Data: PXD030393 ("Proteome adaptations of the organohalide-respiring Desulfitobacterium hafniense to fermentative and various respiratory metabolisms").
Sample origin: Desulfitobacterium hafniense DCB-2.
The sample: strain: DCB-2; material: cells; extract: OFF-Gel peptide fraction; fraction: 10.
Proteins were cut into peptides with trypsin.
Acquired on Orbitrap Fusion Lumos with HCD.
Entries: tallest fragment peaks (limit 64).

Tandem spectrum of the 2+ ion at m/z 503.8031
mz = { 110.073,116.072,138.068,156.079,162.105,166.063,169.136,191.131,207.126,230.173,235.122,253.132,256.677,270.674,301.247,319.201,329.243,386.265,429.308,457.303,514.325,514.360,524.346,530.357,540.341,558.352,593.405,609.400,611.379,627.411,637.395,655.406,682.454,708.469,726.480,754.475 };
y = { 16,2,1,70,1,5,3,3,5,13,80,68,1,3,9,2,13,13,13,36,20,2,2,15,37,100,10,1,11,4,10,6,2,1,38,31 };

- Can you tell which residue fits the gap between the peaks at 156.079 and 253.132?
  A residue mass of 97.053, that of proline (P), matches the observed gap of 97.053.

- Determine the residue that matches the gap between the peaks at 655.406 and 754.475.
  Taking the difference yields 99.069, in agreement with valine (V), residue mass 99.068.

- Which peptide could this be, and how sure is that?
  [TMT6plex]-VGATPVPH
Assignment confidence: near certain
Close rivals: -

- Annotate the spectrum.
  156.079  y1
253.132  y2
329.243  b1
386.265  b2
457.303  b3
558.352  b4
655.406  b5
754.475  b6
138.068  y1-18
235.122  y2-18
540.341  b4-18
637.395  b5-18
301.247  a1
429.308  a3
530.357  a4
627.411  a5
726.480  a6
110.073  imm H
230.173  tag ion

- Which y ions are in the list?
  y1 and y2.

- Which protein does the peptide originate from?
  Lipoprotein (Dhaf_1485, B8FP12), residues 47 to 54.